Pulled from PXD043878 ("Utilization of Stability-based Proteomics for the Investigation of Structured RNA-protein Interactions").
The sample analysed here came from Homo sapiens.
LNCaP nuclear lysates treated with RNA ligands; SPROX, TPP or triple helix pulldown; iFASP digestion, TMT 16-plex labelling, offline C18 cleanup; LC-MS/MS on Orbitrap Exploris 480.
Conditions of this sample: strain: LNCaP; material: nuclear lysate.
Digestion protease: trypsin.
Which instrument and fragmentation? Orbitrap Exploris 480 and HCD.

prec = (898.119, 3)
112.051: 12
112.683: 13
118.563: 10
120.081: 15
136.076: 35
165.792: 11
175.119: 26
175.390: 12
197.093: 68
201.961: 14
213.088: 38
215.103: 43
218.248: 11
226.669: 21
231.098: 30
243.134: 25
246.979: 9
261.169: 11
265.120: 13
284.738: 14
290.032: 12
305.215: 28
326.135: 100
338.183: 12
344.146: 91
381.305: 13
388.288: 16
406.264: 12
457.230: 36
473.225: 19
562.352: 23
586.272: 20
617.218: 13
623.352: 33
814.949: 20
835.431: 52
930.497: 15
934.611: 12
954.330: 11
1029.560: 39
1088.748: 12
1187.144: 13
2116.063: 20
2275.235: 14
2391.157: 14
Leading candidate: [+42.0106]-ATELEYESVLC[+45.9877]VK[+304.2071]PDVSVYR (prob. 90%)
Modified residues: acetylation on the N-terminus, methylthio (MMTS) blocking on C11 and a TMTpro tag on K13 | Calculated monoisotopic mass: 2691.3460 Da | Share of listed intensity explained: 63% | Backbone bonds with an ion: 9 of 19 | Protein: Adaptin ear-binding coat-associated protein 1 (NECAP1, Q8NC96) | Observed mass: 2691.335 Da | Residues the ladder does not order: A1-T2, Y6-V9, L10-K13, P14-D15, V16-V18
Peak annotations: 326.135 (b3-H2O), 344.146 (b3), 197.093 (b2-H2O), 835.431 (y7), 215.103 (b2), 213.088 (int. PD), 457.230 (b4), 136.076 (imm(Y)), 623.352 (y5), 231.098 (int. TE), 305.215 (cleaved tag), 175.119 (y1), 243.134 (int. EL), 814.949 (y11^2), 586.272 (b5), 473.225 (int. TELE), 338.183 (y2)